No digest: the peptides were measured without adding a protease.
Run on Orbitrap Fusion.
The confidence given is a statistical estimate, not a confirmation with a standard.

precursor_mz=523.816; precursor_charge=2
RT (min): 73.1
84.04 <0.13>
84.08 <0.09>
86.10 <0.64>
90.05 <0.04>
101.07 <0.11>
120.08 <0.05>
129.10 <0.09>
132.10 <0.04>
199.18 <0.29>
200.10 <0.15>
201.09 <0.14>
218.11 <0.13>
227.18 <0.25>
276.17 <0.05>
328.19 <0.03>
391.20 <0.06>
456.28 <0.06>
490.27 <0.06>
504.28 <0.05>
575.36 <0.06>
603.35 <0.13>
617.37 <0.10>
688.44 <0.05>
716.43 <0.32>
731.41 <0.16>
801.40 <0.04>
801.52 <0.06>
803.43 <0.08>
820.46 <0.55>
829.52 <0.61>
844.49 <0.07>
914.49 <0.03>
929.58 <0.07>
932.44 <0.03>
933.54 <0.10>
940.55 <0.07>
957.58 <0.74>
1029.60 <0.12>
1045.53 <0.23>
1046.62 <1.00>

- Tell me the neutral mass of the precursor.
  Using (m/z − 1.00728) × 2, the mass is 1045.617 Da.

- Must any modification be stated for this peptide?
  No, there is none to report.

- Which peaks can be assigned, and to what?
  1046.62 (parent+), 957.58 (b8+), 86.10 (imm(L/I)), 829.52 (b7+), 820.46 (y7+), 716.43 (b6+), 199.18 (a2+), 227.18 (b2+), 200.10 (y2-H2O+), 201.09 (y2-NH3+), 218.11 (y2+), 84.04 (imm(Q-NH3)), 101.07 (imm(Q)), 617.37 (b5+), 933.54 (y8+), 84.08 (imm(K-NH3)), 803.43 (y7-NH3+), 929.58 (a8+), 940.55 (b8-NH3+), 490.27 (int. FKDV), 801.52 (a7+), 391.20 (int. FKD), 456.28 (int. KDVI), 276.17 (int. FK), 688.44 (a6+), 504.28 (int. LFKD), 120.08 (imm(F)), 90.05 (y1+), 328.19 (int. DVI)

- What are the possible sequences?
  {"ILFKDVIQA": "very strong"}